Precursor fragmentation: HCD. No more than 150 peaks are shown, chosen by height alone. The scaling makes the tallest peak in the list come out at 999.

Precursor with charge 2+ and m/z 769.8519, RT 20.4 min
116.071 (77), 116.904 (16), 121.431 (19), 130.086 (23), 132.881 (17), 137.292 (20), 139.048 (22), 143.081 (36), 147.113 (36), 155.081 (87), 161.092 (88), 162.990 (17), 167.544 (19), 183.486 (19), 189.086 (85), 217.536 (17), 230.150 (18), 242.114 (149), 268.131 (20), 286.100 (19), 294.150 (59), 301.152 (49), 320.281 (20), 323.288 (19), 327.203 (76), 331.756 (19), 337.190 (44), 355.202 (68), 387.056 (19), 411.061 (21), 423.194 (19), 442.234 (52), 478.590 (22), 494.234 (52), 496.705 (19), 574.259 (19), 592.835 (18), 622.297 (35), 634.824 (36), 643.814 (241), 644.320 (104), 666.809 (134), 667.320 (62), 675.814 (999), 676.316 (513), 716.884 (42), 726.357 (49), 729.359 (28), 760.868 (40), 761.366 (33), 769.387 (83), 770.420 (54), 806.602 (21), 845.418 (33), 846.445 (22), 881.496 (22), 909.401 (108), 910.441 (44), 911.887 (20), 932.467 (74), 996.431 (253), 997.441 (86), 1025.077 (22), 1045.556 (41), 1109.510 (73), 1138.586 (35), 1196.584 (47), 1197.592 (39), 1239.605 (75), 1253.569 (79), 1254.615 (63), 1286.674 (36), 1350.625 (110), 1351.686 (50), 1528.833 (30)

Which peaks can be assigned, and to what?
675.81 -> y13²⁺, 676.32 -> y13²⁺ M+1, 996.43 -> y9, 643.81 -> y13-CH4SO²⁺, 242.11 -> int(PGS), 666.81 -> y13-H2O²⁺, 1350.63 -> y13, 909.40 -> y8, 644.32 -> y13-CH4SO²⁺ M+1, 161.09 -> a2, 155.08 -> int(PG), 997.44 -> y9 M+1, 189.09 -> b2, 1253.57 -> y12, 1109.51 -> y10, 355.20 -> int(PGSL), 294.15 -> y2, 494.23 -> y4, 442.23 -> int(PGSLS), 147.11 -> y1, 622.30 -> y5, 130.09 -> y1-NH3, 268.13 -> b3-H2O, 423.19 -> y3, 230.15 -> y2-CH4SO

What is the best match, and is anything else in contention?
STPGSLSGTEQAEM[Oxidation]K
Probability correct: 99%

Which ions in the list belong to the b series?
b2.